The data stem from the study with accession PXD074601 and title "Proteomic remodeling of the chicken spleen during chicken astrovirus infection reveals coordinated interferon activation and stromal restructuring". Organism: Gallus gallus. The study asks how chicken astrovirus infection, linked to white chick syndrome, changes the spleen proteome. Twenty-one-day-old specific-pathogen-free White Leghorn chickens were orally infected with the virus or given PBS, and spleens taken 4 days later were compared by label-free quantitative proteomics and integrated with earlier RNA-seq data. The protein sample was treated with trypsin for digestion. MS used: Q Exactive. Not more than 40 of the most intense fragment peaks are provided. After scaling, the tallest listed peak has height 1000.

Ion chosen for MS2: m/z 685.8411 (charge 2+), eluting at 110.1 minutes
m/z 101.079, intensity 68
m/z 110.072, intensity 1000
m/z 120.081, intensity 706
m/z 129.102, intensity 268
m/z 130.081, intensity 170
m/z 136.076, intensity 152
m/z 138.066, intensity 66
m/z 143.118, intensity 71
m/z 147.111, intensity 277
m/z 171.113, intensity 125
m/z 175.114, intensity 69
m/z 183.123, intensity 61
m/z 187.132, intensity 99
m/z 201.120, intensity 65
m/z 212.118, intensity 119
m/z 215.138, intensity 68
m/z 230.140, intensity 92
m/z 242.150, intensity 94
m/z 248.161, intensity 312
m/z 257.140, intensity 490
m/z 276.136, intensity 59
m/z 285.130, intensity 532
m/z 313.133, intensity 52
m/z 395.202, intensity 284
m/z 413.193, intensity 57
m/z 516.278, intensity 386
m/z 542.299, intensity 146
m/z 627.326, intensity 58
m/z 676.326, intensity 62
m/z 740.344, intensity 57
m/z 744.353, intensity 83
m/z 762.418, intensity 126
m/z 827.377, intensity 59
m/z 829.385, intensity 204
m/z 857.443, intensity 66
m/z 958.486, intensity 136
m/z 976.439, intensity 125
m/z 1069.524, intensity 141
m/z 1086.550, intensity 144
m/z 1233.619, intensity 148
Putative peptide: HFQTLSDFFTK
Estimated probability: 0.99
Other candidates: none
Modifications: none
Formula: C65H91N15O18
Share of listed intensity explained: 60%
Cleavages seen: 8 of 10
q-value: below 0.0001
From protein: Apolipoprotein A2 (APOA2, A0A8V1AEU3)
Residues: 46-56
Taxon: Gallus gallus
Labelled peaks: immonium H 110.072, immonium F 120.081, y1-H2O+ 129.102, y1+ 147.111, TL internal 215.138, y2+ 248.161, a2+ 257.140, FQ internal 276.136, b3+ 413.193, y4+ 542.299, b5+ 627.326, y6+ 744.353, b7+ 829.385, y7+ 857.443, y8+ 958.486, y9-NH3+ 1069.524, y9+ 1086.550, y10+ 1233.619